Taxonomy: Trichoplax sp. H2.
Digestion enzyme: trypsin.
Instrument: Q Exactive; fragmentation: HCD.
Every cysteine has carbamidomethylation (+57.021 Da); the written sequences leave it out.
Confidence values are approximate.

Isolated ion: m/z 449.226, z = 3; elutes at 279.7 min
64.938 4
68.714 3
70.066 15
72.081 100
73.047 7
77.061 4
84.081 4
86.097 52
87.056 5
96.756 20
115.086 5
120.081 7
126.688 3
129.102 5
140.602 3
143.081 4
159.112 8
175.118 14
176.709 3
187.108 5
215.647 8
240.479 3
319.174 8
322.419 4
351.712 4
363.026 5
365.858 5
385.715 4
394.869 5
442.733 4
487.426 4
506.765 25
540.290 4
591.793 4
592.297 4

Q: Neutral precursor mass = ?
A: Result 1344.656 Da; calc: (m/z − 1.00728) × 3.

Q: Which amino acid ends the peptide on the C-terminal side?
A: R, that is, arginine.

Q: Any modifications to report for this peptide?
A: Yes. The peptide carries the following: oxidation on M3.

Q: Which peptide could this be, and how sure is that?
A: {"VSM[+15.9949]GANPQDVRR": "99%"}

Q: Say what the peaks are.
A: 70.066 [imm P]; 72.081 [imm V]; 87.056 [imm N]; 159.112 [a2]; 175.118 [y1]; 187.108 [b2]; 215.647 [y3^2]; 385.715 [y6^2]; 442.733 [y7^2]; 506.765 [y9^2]

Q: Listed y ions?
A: y1, y3, y6, y7 and y9.

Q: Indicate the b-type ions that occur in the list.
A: b2.

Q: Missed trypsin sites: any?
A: The number of missed sites is 1: after R11.

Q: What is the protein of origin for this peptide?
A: Heat shock protein 60 (TRIADDRAFT_54071, B3RR11, Trichoplax adhaerens), residues 132 to 143.